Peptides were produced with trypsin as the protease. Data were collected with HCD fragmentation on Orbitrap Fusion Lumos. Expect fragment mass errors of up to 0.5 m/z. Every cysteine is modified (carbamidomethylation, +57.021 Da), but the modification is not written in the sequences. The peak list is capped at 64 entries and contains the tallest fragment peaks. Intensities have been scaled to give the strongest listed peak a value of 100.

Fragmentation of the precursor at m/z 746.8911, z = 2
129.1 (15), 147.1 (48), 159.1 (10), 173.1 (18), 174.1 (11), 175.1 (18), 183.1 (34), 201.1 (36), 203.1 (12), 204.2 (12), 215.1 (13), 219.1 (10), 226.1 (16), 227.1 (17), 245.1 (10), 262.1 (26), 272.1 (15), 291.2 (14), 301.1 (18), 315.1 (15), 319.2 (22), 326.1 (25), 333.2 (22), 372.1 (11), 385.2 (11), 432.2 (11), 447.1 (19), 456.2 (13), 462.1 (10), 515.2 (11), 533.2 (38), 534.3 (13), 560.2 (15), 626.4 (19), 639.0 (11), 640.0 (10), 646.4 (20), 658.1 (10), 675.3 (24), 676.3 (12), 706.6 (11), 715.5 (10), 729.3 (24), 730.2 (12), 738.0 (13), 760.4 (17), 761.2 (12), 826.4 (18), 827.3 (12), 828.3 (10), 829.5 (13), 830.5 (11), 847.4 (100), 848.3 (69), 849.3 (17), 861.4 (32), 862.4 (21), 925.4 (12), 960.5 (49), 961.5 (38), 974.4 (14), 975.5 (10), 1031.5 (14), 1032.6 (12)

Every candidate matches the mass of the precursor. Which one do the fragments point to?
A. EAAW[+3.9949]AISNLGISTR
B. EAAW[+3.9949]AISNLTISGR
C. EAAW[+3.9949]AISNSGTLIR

Option B: EAAW[+3.9949]AISNLTISGR. The b and y ion matches total 10 for A, 12 for B and 10 for C.

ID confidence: fairly confident
Fragment matches: 175.1 y1+ | 319.2 y3+ | 432.2 y4+ | 760.4 y7+ | 960.5 y9+ | 1031.5 y10+ | 201.1 b2+ | 272.1 b3+ | 462.1 b4+ | 215.1 y2-NH3+ | 183.1 b2-H2O+ | 515.2 b5-H2O+ | 173.1 a2+ | 533.2 b5+ or y5+ | 646.4 y6+ or b6+ | 847.4 y8+ or b8+ | 738.0 p-H2O++ | 961.5 y9+ isotope